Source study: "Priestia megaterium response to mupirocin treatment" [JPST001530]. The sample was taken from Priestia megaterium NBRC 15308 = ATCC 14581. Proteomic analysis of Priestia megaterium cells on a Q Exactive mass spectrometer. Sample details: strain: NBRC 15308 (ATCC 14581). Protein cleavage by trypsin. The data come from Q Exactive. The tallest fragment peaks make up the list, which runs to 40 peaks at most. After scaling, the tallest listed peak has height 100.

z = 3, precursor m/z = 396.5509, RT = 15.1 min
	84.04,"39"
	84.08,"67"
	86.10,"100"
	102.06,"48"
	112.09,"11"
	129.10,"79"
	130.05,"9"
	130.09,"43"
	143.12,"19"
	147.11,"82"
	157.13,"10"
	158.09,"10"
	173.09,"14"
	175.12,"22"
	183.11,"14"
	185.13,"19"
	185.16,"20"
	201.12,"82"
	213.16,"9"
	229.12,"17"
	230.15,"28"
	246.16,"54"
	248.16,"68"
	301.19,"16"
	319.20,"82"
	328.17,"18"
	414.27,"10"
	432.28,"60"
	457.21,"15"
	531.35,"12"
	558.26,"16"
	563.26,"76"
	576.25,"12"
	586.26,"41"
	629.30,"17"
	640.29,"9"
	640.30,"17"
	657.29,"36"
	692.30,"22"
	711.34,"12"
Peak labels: 147.11 [y1 +K], 248.16 [y2 +T], 319.20 [y3 +A], 432.28 [y4 +I], 531.35 [y5 +V], 328.17 [b3 +GNR], 457.21 [b4 +E], 586.26 [b5 +E], 657.29 [b6 +A], 129.10 [y1-H2O], 130.09 [y1-NH3], 230.15 [y2-H2O], 301.19 [y3-H2O], 414.27 [y4-H2O], 558.26 [a5], 629.30 [a6], 157.13 [internal IA-CO], 173.09 [internal AT], 185.13 [internal IA], 185.16 [internal VI-CO], 213.16 [internal VI], 84.04 [imm(E-H2O)], 84.08 [imm(K-NH3)], 86.10 [imm(L/I)], 102.06 [imm(E)], 112.09 [imm(R-NH3)]
First choice: GNREEAVIATK
How sure: 0.99
Molecular formula: C49H86N16O18; Calculated mass: 1186.6306 Da; Mass error: +0.2 ppm; Backbone bonds with an ion: 8 of 10; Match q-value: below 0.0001; Taxon: Priestia megaterium